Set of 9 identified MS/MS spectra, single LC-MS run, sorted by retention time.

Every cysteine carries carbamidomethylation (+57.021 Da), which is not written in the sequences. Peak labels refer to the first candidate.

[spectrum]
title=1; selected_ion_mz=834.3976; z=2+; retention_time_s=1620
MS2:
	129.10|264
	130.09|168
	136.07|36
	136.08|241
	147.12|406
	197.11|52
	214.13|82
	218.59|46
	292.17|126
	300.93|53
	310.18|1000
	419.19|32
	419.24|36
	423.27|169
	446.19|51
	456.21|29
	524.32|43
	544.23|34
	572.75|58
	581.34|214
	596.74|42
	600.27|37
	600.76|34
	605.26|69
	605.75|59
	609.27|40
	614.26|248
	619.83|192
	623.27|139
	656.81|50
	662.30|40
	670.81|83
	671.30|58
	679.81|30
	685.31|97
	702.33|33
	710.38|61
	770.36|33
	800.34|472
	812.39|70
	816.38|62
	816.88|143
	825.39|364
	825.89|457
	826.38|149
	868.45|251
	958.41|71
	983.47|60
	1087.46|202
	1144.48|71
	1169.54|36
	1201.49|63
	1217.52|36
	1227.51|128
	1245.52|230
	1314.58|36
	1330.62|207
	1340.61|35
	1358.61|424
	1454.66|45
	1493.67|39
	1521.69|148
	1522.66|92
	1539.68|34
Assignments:
* 129.10 = y1-H2O
* 130.09 = y1-NH3
* 136.08 = Imm-Y
* 147.12 = y1
* 197.11 = b2-NH3
* 214.13 = b2
* 292.17 = y2-H2O
* 310.18 = y2
* 423.27 = y3
* 524.32 = y4
* 544.23 = b11(2+)
* 572.75 = b12(2+)
* 581.34 = y5
* 614.26 = b13-H2O(2+)
* 623.27 = b13(2+)
* 670.81 = b14-H2O(2+)
* 671.30 = b14-NH3(2+)
* 679.81 = b14(2+)
* 685.31 = b7
* 710.38 = y6
* 800.34 = b8
* 825.39 = parent-H2O(2+)
* 825.89 = parent-NH3(2+)
* 868.45 = y8
* 958.41 = b10
* 983.47 = y9
* 1087.46 = b11
* 1144.48 = b12
* 1169.54 = y11
* 1227.51 = b13-H2O
* 1245.52 = b13
* 1330.62 = a14
* 1340.61 = b14-H2O
* 1358.61 = b14
* 1454.66 = y14
* 1493.67 = a15
* 1521.69 = b15
Proposed peptide: GRGNNGEDGTEGTIYK
Est. probability: 0.99
Could also be: -
Modified residues: none
Molecular formula: C67H106N22O28
Monoisotopic mass: 1666.7547 Da
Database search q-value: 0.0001
Source protein: Lipid II isoglutaminyl synthase (glutamine-hydrolyzing) subunit GatD (gatD, A0A2X0RZ09)
Order taken from the database: G1-R2, G3-N5, G6-E7, G9-T10

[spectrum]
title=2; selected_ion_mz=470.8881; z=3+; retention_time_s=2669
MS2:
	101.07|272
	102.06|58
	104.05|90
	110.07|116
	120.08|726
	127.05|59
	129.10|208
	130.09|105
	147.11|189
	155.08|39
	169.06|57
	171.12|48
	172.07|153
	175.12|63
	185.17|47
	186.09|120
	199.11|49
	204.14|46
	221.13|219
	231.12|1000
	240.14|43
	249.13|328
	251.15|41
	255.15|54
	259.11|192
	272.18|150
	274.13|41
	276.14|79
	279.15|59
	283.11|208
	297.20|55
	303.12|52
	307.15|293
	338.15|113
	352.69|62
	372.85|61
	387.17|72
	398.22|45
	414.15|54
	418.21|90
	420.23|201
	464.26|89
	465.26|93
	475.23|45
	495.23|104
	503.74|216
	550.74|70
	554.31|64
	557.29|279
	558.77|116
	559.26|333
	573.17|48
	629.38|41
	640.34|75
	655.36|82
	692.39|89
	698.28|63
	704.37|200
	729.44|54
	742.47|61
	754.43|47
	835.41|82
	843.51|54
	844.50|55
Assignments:
* 101.07 = Imm-Q
* 102.06 = a1
* 104.05 = Imm-M
* 110.07 = Imm-H
* 120.08 = Imm-F
* 129.10 = y1-H2O
* 130.09 = y1-NH3
* 147.11 = y1
* 172.07 = internal GN
* 249.13 = a2
* 251.15 = internal HL
* 259.11 = b2-H2O
* 274.13 = internal LC
* 276.14 = internal FQ
* 279.15 = y4(2+)
* 303.12 = internal GNM
* 307.15 = y2
* 352.69 = y5(2+)
* 387.17 = b3-H2O
* 398.22 = internal FHL
* 418.21 = y6(2+)
* 420.23 = y3
* 475.23 = y7(2+)
* 495.23 = y8-NH3(2+)
* 503.74 = y8(2+)
* 557.29 = y4
* 559.26 = y9-NH3(2+)
* 704.37 = y5
* 835.41 = y6
Proposed peptide: EFQGNMFHLCK
Est. probability: 0.99
Could also be: -
Modified residues: only the fixed ones
Molecular formula: C62H91N17O17S2
Monoisotopic mass: 1409.6220 Da
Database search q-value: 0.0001
Source protein: Glycosyl transferase family 1 domain-containing protein (CNY62_04685, A0A1D2LXV5)
Order taken from the database: E1-Q3

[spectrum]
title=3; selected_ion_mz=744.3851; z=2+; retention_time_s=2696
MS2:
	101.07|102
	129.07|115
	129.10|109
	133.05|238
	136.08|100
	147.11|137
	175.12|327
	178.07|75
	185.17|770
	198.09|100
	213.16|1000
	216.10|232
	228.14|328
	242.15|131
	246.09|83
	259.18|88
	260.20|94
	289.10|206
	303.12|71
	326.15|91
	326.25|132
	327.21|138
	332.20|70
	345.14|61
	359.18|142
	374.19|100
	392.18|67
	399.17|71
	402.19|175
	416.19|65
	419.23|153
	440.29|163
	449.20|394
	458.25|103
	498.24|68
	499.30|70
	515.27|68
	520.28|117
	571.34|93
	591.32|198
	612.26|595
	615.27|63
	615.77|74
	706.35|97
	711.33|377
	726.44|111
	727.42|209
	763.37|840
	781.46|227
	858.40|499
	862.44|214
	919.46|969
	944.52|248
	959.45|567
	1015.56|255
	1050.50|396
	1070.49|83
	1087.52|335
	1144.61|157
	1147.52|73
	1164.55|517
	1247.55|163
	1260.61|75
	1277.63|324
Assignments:
* 101.07 = a2
* 129.07 = b2
* 129.10 = y1-H2O
* 136.08 = Imm-Y
* 147.11 = y1
* 198.09 = b3-H2O
* 216.10 = b3
* 260.20 = y2
* 326.15 = b4-H2O
* 781.46 = y7
* 944.52 = y8
* 1015.56 = y9
* 1144.61 = y10
Proposed peptide: GASQEAYSSTFVIK
Est. probability: 0.90
Could also be: -
Modified residues: none
Molecular formula: C66H102N16O23
Monoisotopic mass: 1486.7304 Da
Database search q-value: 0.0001
Source protein: ABC transporter permease (BTBSAS_50134, A0A1D2LMK8)
Order taken from the database: G1-A2, S8-V12

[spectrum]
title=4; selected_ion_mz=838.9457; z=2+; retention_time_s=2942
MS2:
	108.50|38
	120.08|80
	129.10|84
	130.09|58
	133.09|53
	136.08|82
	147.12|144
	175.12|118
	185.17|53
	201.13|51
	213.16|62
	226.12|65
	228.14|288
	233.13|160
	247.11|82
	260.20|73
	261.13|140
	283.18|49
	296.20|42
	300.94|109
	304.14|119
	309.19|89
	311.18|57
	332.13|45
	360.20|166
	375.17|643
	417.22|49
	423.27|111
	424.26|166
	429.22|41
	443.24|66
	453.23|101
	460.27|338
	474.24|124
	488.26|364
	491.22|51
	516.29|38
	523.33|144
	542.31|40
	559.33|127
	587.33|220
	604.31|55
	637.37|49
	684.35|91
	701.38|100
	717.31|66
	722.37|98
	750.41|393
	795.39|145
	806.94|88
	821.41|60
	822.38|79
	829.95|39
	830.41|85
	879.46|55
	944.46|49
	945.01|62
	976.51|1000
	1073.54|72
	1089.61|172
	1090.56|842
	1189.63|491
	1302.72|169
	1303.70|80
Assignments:
* 129.10 = y1-H2O
* 130.09 = y1-NH3
* 136.08 = Imm-Y
* 147.12 = y1
* 185.17 = internal IV-CO
* 213.16 = internal IV
* 228.14 = b3
* 233.13 = internal M[Oxidation]I-CO
* 247.11 = internal VM[Oxidation]
* 260.20 = y2
* 261.13 = internal M[Oxidation]I
* 304.14 = internal GVM[Oxidation]
* 311.18 = b4-CH4SO
* 360.20 = internal VM[Oxidation]I
* 375.17 = b4
* 417.22 = internal GVM[Oxidation]I
* 423.27 = y3
* 424.26 = b5-CH4SO
* 460.27 = a5
* 474.24 = internal M[Oxidation]IVN
* 488.26 = b5
* 523.33 = b6-CH4SO
* 559.33 = a6
* 587.33 = b6
* 604.31 = internal PTEYI
* 637.37 = b7-CH4SO
* 684.35 = b7-NH3
* 701.38 = b7
* 717.31 = internal PEPTEY
* 750.41 = y6
* 879.46 = y7
* 976.51 = y8
* 1090.56 = y9
* 1189.63 = y10
* 1302.72 = y11
Proposed peptide: AGVM[Oxidation]IVNPEPTEYIK
Est. probability: 0.99
Could also be: -
Modified residues: oxidation on M4
Molecular formula: C75H121N17O24S
Monoisotopic mass: 1675.8491 Da
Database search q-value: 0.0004
Source protein: Potassium uptake protein (ktrC, A0A1D2LBG0)
Order taken from the database: A1-V3, P10-E12

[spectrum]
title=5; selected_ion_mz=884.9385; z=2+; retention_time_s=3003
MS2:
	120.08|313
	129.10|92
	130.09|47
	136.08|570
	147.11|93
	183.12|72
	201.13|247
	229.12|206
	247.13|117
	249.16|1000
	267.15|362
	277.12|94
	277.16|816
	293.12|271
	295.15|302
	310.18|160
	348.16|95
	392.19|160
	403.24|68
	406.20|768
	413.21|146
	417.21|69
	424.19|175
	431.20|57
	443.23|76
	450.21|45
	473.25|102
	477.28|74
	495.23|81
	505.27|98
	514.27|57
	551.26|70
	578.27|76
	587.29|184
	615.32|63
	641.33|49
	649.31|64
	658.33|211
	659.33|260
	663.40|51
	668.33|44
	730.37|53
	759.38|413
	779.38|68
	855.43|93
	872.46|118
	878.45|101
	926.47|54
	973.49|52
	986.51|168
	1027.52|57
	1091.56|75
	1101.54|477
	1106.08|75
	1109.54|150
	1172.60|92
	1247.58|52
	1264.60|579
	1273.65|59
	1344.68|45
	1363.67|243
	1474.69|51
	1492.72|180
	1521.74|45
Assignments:
* 129.10 = y1-H2O
* 130.09 = y1-NH3
* 136.08 = Imm-Y
* 147.11 = y1
* 201.13 = internal EV-CO
* 229.12 = internal EV
* 249.16 = a2
* 277.16 = b2
* 293.12 = internal YE
* 310.18 = y2
* 392.19 = internal YEV
* 406.20 = b3
* 450.21 = internal TANY
* 473.25 = y3
* 477.28 = a4
* 505.27 = b4
* 587.29 = y4
* 658.33 = y5
* 759.38 = y6
* 855.43 = y7-NH3
* 872.46 = y7
* 986.51 = y8
* 1101.54 = y9
* 1247.58 = y10-NH3
* 1264.60 = y10
* 1363.67 = y11
* 1492.72 = y12
Proposed peptide: IYEVYDNITANYYK
Est. probability: 0.99
Could also be: -
Modified residues: none
Molecular formula: C83H117N17O26
Monoisotopic mass: 1767.8356 Da
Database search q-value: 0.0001
Source protein: Peptidase S41 (CNY62_11025, A0A291KJA8)
Order taken from the database: I1-Y2

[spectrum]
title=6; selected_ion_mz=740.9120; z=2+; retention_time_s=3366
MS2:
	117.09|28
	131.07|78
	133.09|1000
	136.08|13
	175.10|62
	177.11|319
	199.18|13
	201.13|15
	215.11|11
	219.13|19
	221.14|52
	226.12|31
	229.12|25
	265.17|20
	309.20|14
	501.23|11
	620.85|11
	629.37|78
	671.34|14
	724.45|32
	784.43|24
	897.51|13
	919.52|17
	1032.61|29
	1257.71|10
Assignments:
* 201.13 = a2
* 229.12 = b2
* 501.23 = y4
* 671.34 = y6
* 784.43 = y7
* 897.51 = y8
Proposed peptide: DLLNQIIAVCHGK
Est. probability: 0.90
Could also be: -
Modified residues: only the fixed ones
Molecular formula: C64H109N19O19S
Monoisotopic mass: 1479.7868 Da
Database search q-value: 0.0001
Source protein: 2-succinyl-5-enolpyruvyl-6-hydroxy-3-cyclohexene-1-carboxylate synthase (menD, A0A1D2LSD9)
Order taken from the database: D1-L2, L3-Q5, A8-V9, C10-K13

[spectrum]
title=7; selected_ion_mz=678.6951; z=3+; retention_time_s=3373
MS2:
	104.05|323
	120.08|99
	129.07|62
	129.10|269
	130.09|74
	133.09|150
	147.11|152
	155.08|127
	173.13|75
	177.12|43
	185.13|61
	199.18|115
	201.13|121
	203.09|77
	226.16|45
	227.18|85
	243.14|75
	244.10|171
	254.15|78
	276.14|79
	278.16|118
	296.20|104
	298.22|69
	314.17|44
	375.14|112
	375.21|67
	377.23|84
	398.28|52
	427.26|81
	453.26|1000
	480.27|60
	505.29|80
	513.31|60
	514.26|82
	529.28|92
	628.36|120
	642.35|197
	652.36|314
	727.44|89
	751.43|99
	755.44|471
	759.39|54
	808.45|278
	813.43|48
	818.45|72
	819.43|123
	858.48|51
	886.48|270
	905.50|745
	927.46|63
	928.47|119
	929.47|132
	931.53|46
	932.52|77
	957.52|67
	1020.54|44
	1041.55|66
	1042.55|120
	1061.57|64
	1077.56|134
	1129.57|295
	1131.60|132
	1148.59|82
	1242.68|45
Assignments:
* 104.05 = Imm-M
* 120.08 = Imm-F
* 129.07 = internal AG
* 129.10 = y1-H2O
* 130.09 = y1-NH3
* 147.11 = y1
* 155.08 = internal PG
* 203.09 = internal MA
* 243.14 = internal EI
* 244.10 = internal AGD
* 254.15 = internal PGV
* 276.14 = internal FQ
* 278.16 = y2
* 375.14 = internal MAGD
* 375.21 = internal VFQ
* 377.23 = y3
* 398.28 = b4
* 453.26 = y8(2+)
* 505.29 = y4
* 513.31 = b5
* 529.28 = internal PGVFQ
* 628.36 = internal PGVFQV
* 642.35 = b6
* 652.36 = y5
* 727.44 = a7
* 751.43 = y6
* 755.44 = b7
* 808.45 = y7
* 886.48 = b8
* 905.50 = y8
* 957.52 = b9
* 1020.54 = y9
* 1077.56 = y10
* 1129.57 = b11
* 1148.59 = y11
Proposed peptide: KIGVDEIMAGDPGVFQVMK
Est. probability: 0.99
Could also be: -
Modified residues: none
Molecular formula: C90H148N22O27S2
Monoisotopic mass: 2033.0326 Da
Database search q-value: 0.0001
Source protein: Peptidase U32 (yrrN, A0A1D2L7X8)
Order taken from the database: K1-V4

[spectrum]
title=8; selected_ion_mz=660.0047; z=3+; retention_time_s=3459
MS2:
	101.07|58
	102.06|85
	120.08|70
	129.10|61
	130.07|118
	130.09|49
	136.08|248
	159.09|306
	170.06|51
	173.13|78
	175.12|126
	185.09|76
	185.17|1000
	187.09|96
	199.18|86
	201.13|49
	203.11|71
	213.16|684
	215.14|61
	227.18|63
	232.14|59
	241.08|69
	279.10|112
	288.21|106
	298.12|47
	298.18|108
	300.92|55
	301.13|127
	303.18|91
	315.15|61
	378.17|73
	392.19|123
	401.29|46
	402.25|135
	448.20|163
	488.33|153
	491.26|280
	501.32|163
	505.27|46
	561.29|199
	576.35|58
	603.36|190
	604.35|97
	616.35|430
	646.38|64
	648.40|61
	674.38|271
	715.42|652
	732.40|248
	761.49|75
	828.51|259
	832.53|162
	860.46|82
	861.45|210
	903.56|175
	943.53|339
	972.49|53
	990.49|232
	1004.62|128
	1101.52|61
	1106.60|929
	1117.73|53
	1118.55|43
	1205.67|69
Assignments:
* 101.07 = Imm-Q
* 102.06 = Imm-E
* 120.08 = Imm-F
* 136.08 = Imm-Y
* 159.09 = Imm-W
* 175.12 = y1
* 288.21 = y2
* 301.13 = b2
* 401.29 = y3
* 448.20 = b3
* 488.33 = y4
* 561.29 = b4
* 603.36 = y5
* 646.38 = a5
* 674.38 = b5
* 732.40 = y6
* 860.46 = b6
* 861.45 = y7
* 972.49 = y8-H2O
* 990.49 = y8
* 1101.52 = y9-NH3
* 1118.55 = y9
Proposed peptide: YHFLIWQEEEDSILR
Est. probability: 0.99
Could also be: -
Modified residues: none
Molecular formula: C92H132N22O27
Monoisotopic mass: 1976.9632 Da
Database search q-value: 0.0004
Source protein: HD domain-containing protein (ywfO, A0A1D2L269)
Order taken from the database: Y1-H2
Probably co-isolated: IVYDIVDVVAGR (2+), giving b2 213.16, y2 232.14, y3 303.18, y4 402.25, b4 491.26, y5 501.32, y6 616.35, y7 715.42, y8 828.51, y9 943.53, y10 1106.60, y11 1205.67

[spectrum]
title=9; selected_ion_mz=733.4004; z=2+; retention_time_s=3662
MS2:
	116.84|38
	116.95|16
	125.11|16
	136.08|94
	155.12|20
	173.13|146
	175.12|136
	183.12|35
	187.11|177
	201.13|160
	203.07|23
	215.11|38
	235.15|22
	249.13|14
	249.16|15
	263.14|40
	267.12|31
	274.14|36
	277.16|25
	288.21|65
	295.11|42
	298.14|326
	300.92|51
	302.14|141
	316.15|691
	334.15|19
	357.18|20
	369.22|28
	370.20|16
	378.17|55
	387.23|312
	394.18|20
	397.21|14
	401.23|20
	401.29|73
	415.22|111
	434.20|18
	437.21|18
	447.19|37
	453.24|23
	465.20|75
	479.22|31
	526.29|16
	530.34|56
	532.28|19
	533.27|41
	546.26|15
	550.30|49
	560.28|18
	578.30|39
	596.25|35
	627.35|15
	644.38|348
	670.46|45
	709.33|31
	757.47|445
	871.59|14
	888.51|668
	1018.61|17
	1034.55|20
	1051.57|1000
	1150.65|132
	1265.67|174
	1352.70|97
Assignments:
* 136.08 = Imm-Y
* 173.13 = a2
* 175.12 = y1
* 183.12 = b2-H2O
* 187.11 = internal DV-CO
* 201.13 = b2
* 203.07 = internal SD
* 215.11 = internal DV
* 235.15 = internal VY-CO
* 263.14 = internal VY
* 267.12 = internal YM-CO
* 288.21 = y2
* 295.11 = internal YM
* 298.14 = b3-H2O
* 302.14 = internal SDV
* 316.15 = b3
* 357.18 = internal INE
* 378.17 = internal DVY
* 387.23 = a4
* 394.18 = internal VYM
* 397.21 = b4-H2O
* 401.29 = y3
* 415.22 = b4
* 465.20 = internal SDVY
* 526.29 = y8(2+)
* 530.34 = y4
* 560.28 = b5-H2O
* 627.35 = y5-NH3
* 644.38 = y5
* 709.33 = b6
* 757.47 = y6
* 888.51 = y7
* 1034.55 = y8-NH3
* 1051.57 = y8
* 1150.65 = y9
* 1265.67 = y10
* 1352.70 = y11
Proposed peptide: LSDVYMINELLR
Est. probability: 0.99
Could also be: -
Modified residues: none
Molecular formula: C65H108N16O20S
Monoisotopic mass: 1464.7647 Da
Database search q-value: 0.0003
Source protein: UDP-N-acetylglucosamine 1-carboxyvinyltransferase (murA, A0A1D2JY01)
Order taken from the database: none

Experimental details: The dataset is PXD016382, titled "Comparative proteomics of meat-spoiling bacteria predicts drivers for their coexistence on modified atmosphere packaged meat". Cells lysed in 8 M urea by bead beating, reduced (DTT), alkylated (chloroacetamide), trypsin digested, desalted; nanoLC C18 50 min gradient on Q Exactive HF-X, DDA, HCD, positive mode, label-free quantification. The digest was prepared with trypsin. Acquired on Q Exactive HF-X with HCD.